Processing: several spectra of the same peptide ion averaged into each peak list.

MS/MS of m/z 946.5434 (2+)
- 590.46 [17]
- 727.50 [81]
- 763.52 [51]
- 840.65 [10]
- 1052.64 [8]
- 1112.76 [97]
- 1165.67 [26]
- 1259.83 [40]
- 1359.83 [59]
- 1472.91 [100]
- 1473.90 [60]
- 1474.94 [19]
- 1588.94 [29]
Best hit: [iTRAQ8plex]-DLTFPSSIPVSLVGR (fairly confident, 90%)
Share of listed intensity explained: 66% | Cleavages seen: 4 of 14 | Protein: Phototropin-2 (PHOT2, P93025) | Species: Arabidopsis thaliana | Order not fixed by the main ion series: T3-S7, P9-R15
Ion assignments: y(7) = 727.50; b(4)-H2O = 763.52; y(8) = 840.65; b(7) = 1052.64; b(8) = 1165.67; y(13) = 1359.83; y(14) = 1472.91; y(14) 13C = 1473.90

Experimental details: The sample was taken from Arabidopsis thaliana. Fragmentation | CID. Fragment masses are of low resolution, good to about 0.5 m/z.